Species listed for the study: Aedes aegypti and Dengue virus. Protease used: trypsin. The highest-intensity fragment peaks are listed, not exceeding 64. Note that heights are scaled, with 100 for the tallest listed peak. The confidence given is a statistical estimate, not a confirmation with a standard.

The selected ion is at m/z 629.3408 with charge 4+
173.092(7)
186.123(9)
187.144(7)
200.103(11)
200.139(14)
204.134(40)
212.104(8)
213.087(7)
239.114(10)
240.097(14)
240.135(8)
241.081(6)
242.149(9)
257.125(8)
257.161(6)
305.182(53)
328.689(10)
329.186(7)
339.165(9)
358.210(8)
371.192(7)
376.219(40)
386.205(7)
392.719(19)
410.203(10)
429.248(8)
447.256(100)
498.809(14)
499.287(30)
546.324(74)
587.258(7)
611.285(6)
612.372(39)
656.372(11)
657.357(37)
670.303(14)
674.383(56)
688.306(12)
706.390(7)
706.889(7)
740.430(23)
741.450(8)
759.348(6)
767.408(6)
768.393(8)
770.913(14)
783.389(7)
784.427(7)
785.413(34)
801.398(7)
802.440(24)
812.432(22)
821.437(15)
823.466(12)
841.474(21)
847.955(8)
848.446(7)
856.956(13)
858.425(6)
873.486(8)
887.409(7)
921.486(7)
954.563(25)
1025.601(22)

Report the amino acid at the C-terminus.
Lysine, symbol K.

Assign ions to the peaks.
  204.134 y2 +GK
  305.182 y3 +T
  376.219 y4 +A
  447.256 y5 +A
  546.324 y6 +V
  674.383 y7 +Q
  802.440 y8 +Q
  873.486 y9 +A
  257.161 b2 +KQ
  386.205 b3 +E
  499.287 b4 +L
  612.372 b5 +L
  740.430 b6 +Q
  841.474 b7 +T
  954.563 b8 +I
  1025.601 b9 +A
  706.390 b12(2+) +KEE
  770.913 b13(2+) +E
  821.437 b14(2+) +T
  856.956 b15(2+) +A
  186.123 y2-18
  429.248 y5-18
  656.372 y7-18
  657.357 y7-17
  328.689 y7-18(2+)
  784.427 y8-18
  785.413 y8-17
  392.719 y8-18(2+)
  240.135 b2-17
  823.466 b7-18
  812.432 b14-18(2+)
  847.955 b15-18(2+)
  848.446 b15-17(2+)
  358.210 a3
  173.092 int TA
  200.103 int AQ
  200.139 int AK
  242.149 int LQ
  257.125 int QQ
  371.192 int QEL
  706.889 b12(2+) 13C

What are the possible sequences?
#1 KQELLQTIAKEEETAQQVAATGK (prob. 0.99)

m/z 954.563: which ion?
m/z 954.563 = b8; the first 8 residues (KQELLQTI), charge 1+.

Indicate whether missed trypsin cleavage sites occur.
2 (after K1 and K10).

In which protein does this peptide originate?
Ribosomal protein L19 (5576744, Q1HR74, Aedes aegypti), residues 181 to 203; number of other genes with the same peptide: 1.